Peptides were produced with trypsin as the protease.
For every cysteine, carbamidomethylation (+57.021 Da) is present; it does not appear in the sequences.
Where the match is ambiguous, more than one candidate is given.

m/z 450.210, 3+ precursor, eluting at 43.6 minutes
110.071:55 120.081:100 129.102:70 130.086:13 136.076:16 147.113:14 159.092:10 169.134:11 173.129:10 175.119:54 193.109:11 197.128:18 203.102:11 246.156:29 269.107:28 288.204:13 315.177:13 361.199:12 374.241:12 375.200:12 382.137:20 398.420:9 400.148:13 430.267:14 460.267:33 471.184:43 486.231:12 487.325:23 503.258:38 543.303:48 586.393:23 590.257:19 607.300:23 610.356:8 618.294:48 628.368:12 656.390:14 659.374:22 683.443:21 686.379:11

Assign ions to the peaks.
175.119 [y_1], 246.156 [y_2], 375.200 [y_3], 503.258 [y_4], 269.107 [b_2], 400.148 [b_3], 471.184 [b_4], 486.231 [y_4-NH3], 382.137 [b_3-H2O], 110.071 [immonium H], 120.081 [immonium F]

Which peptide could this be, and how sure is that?
HMMAFIDQEAR, probability 99%
Likely interfering peptide: KITSPTLM[Oxidation]VWR, charge 3, m/z 449.92; its peaks: 361.199 [y_2], 430.267 [b_4], 460.267 [y_3], 607.300 [y_4], 628.368 [b_6]